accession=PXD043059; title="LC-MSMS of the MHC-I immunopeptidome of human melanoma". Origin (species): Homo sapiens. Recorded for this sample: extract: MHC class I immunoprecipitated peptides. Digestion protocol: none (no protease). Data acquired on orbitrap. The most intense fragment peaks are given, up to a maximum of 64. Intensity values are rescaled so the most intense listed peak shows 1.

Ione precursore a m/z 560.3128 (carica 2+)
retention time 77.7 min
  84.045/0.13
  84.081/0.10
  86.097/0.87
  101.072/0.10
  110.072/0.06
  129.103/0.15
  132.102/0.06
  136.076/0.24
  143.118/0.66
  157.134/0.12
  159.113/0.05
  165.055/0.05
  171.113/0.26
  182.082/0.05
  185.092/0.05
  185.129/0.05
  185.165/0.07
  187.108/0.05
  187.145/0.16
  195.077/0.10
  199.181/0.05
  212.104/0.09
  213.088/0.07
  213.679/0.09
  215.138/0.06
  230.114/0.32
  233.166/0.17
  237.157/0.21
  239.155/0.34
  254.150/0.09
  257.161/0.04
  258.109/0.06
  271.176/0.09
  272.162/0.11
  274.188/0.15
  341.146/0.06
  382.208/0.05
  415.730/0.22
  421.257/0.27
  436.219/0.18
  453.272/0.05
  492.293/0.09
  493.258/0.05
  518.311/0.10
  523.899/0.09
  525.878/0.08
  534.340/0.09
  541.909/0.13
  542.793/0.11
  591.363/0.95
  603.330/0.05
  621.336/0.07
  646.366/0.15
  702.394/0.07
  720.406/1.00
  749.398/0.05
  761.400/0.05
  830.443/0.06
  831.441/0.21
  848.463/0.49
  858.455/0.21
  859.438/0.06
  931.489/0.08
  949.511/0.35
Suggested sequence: GLTQEGLFRV
Estimated confidence: high, 99%
Other possibilities: -
Modifications: none | Molecular formula: C50H82N14O15 | Monoisotopic mass: 1118.6084 Da | Backbone bonds with an ion: 7 of 9 | From protein: Protein FAM13A (FAM13A, O94988) | Species: Homo sapiens | Precursor neutral mass: 1118.611 Da | Residues whose order the peaks leave open: G1-L2, R9-V10
What each peak is:
ion	m/z
E-H2O immonium	84.045
L/I immonium	86.097
Q immonium	101.072
a2	143.118
b2	171.113
internal LT-CO	187.145
internal TQ-H2O	212.104
internal LT	215.138
internal TQ	230.114
b3-H2O	254.150
y2-NH3	257.161
internal QE	258.109
b3	272.162
y2	274.188
b4-H2O	382.208
y7-H2O^2	415.730
y3	421.257
b9-NH3^2	493.258
y4	534.340
y5	591.363
y6-H2O	702.394
y6	720.406
y7-NH3	831.441
y7	848.463
y8	949.511